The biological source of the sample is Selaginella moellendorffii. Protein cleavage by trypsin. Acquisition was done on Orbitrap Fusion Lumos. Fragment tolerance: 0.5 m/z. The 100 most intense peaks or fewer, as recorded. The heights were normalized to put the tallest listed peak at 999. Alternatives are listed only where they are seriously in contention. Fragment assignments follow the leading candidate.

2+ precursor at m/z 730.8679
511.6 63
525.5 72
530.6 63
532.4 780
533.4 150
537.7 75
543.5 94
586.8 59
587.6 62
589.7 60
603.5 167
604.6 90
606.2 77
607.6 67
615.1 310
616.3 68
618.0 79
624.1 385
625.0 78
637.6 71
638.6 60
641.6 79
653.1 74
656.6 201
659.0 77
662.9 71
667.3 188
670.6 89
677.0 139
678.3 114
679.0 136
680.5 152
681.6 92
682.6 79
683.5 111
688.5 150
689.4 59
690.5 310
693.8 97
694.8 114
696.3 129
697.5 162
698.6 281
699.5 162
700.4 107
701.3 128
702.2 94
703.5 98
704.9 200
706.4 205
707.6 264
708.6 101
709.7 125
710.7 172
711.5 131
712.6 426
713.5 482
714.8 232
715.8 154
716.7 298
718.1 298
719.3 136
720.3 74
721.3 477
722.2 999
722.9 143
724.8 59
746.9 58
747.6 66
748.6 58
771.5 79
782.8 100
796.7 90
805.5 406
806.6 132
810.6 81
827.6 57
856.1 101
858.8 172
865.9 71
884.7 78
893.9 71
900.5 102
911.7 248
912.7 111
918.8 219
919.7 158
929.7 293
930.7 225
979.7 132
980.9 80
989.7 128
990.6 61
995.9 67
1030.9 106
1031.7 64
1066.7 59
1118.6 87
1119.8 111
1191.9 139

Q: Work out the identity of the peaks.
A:
y_5	532.4
y_6 +A	603.5
y_7 +S	690.5
y_8 +D	805.5
y_10 +AI	989.7
y_11 +E	1118.6
y_12^2+ +Q	624.1
y_13^2+ +I	680.5
b_5	543.5
b_6 +I	656.6
b_7 +D	771.5
b_9 +SA	929.7
b_5-H2O	525.5
b_9-H2O	911.7
prec-H2O^2+	722.2
y_5 iso1	533.4
y_8 iso1	806.6
b_9-H2O iso1	912.7
y_10 iso1	990.6

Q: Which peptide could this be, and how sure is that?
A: TIQEAIDSAPSNSK
Est. probability: 0.99
Alternatives: none

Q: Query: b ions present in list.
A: b5, b6, b7 and b9.

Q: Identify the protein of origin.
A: Pectinesterase (SELMODRAFT_83756, D8R1U3), residues 267 to 280; number of other genes with the same peptide: 1.

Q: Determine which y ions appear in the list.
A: y5, y6, y7, y8, y10, y11, y12 and y13.